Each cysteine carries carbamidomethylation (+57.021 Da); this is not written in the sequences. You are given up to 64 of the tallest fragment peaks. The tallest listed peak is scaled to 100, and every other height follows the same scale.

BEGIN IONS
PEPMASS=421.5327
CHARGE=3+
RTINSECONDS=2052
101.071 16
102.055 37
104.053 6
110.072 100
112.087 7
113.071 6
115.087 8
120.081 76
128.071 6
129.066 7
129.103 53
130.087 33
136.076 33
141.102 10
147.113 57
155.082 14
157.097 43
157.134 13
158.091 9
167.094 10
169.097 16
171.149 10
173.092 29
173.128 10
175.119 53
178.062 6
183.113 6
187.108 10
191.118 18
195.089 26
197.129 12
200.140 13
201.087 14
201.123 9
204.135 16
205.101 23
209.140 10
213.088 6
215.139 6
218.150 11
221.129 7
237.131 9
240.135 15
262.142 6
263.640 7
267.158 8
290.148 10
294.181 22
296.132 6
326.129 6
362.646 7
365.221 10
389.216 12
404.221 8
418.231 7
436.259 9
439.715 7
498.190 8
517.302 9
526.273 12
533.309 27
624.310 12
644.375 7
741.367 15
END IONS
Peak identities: Imm-M = 104.053, Imm-H = 110.072, Imm-F = 120.081, y1-H2O = 129.103, y1-NH3 = 130.087, y1 = 147.113, y3(2+) = 183.113, a2 = 205.101, internal PAA = 240.135, y5(2+) = 267.158, internal AAF = 290.148, y2 = 294.181, internal MGH = 326.129, y3 = 365.221, y4 = 436.259, y5 = 533.309
ID: TMGHTSDPAAFK [0.90]
Share of listed intensity explained: 42% | Bonds covered: 5 of 11 | Protein: Probable protein disulfide-isomerase A4 (C14B9.2, P34329)

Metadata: The study covers Caenorhabditis elegans and Homo sapiens. Protein digestion was performed with trypsin. Precursors were fragmented using HCD; instrument: Q Exactive HF.